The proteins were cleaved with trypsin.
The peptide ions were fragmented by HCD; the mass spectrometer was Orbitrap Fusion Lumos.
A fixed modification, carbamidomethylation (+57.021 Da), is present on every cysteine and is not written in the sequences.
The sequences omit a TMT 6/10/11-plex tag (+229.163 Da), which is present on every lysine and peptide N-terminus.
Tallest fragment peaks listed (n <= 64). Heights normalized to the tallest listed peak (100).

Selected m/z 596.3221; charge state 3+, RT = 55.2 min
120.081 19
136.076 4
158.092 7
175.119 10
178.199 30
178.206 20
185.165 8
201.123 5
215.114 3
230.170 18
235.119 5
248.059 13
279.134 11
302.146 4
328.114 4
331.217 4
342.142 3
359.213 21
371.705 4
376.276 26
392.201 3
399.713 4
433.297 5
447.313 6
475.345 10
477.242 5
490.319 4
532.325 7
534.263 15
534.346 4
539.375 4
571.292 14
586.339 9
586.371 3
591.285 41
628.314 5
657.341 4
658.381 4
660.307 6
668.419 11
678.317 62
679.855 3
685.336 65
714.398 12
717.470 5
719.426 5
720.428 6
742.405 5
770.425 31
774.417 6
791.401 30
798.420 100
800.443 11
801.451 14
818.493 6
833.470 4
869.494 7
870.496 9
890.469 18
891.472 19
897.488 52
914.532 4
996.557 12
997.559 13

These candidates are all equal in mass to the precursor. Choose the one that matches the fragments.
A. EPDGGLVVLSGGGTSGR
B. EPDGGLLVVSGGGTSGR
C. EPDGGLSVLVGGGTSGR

Choice A (EPDGGLVVLSGGGTSGR). How many b and y ions match? 14 for A, 10 for B and 9 for C.

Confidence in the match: very strong, 99%
Matched peaks: {"175.119": "y1", "477.242": "y5", "534.263": "y6", "591.285": "y7", "678.317": "y8", "791.401": "y9", "890.469": "y10", "359.213": "b1", "571.292": "b3", "628.314": "b4", "685.336": "b5", "798.420": "b6", "897.488": "b7", "996.557": "b8", "158.092": "y1-NH3", "215.114": "y2-NH3", "302.146": "y3-NH3", "660.307": "y8-H2O", "657.341": "y15-H2O(2+)", "331.217": "a1", "770.425": "a6", "869.494": "a7", "201.123": "int LS", "230.170": "intact tag", "891.472": "y10 M+1", "997.559": "b8 M+1"}